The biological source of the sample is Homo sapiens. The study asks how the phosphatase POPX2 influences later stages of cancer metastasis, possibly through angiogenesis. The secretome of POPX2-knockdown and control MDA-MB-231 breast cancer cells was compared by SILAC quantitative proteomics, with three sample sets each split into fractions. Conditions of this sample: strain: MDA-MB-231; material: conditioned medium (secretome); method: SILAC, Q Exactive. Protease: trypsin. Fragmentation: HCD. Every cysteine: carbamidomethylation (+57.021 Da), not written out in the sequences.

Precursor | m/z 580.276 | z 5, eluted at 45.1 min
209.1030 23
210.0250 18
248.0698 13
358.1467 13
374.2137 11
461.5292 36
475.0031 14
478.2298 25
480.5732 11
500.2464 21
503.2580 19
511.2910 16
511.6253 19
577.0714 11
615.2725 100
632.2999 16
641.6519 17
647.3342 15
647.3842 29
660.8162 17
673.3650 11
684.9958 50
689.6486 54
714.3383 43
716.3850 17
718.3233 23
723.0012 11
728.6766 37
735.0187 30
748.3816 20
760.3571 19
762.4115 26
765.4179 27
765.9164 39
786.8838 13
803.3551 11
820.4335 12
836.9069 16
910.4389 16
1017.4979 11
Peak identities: 374.2137 (y3), 500.2464 (b4), 503.2580 (y4), 615.2725 (b5), 632.2999 (y5), 684.9958 (y16^3), 714.3383 (b6), 728.6766 (y17^3), 760.3571 (y6), 803.3551 (b13^2), 1017.4979 (y8)
Sequence: DRVEDVMMERESQFKEKQEEQAR
Posterior probability: 0.90
Chemical formula: C118H193N37O44S2 | Explained intensity: 36% | Backbone bonds with an ion: 10 of 22 | From protein: Laminin subunit beta-1 (LAMB1, P07942) | Protein positions: 1354-1376 | Organism: Homo sapiens | Neutral mass: 2896.344 Da